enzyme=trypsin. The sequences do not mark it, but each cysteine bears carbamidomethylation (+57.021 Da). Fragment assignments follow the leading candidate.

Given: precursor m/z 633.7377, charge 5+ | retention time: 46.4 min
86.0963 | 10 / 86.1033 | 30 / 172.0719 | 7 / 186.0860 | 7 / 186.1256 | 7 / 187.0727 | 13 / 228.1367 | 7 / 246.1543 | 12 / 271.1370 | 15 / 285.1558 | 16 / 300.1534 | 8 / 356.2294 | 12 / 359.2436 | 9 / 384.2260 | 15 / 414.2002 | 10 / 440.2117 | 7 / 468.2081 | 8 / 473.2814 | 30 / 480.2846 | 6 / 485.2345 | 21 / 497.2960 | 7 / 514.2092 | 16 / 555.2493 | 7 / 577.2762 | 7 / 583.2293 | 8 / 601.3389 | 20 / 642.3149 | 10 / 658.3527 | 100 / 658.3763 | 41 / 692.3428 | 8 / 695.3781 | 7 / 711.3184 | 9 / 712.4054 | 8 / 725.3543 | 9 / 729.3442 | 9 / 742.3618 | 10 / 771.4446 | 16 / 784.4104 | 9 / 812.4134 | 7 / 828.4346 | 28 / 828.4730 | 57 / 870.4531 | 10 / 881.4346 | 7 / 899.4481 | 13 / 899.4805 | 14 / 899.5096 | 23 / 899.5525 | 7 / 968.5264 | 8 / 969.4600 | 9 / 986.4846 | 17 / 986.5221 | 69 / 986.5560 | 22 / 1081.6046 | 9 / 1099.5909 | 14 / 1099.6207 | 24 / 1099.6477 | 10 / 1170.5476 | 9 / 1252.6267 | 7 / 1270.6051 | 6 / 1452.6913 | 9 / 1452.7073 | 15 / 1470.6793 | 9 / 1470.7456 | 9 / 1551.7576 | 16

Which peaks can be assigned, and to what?
246.1543: y2; 359.2436: y3; 473.2814: y4; 601.3389: y5; 658.3527: y6; 771.4446: y7; 828.4730: y8; 899.5096: y9; 986.5221: y10; 1099.6207: y11; 1099.5909: y22 2+; 187.0727: b2; 300.1534: b3; 414.2002: b4; 485.2345: b5; 742.3618: b8; 870.4531: b9; 692.3428: b14 2+; 1470.6793: b15; 968.5264: y10-H2O; 1081.6046: y11-H2O; 468.2081: b5-NH3; 555.2493: b6-NH3; 725.3543: b8-NH3; 1452.6913: b15-H2O; 1551.7576: b16-H2O; 172.0719: int(GN); 186.0860: int(NA); 271.1370: int(GNV); 285.1558: int(LGN); 384.2260: int(LGNV); 514.2092: int(PSDVD); 86.0963: imm(L/I)

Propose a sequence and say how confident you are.
1. DALNASGLKPSDVDSVILGNVLSAGLGQNIAR | 99%

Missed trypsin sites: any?
Count: 0.

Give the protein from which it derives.
Acetyl-CoA C-acetyltransferase (F7218_07425, A0A7K1P1U1, Helicobacter pylori), residues 36 to 67.

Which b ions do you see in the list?
b2, b3, b4, b5, b8, b9, b14 and b15.

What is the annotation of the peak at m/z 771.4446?
m/z 771.4446 represents y7, namely the last 7 residues (LGQNIAR), charge 1+.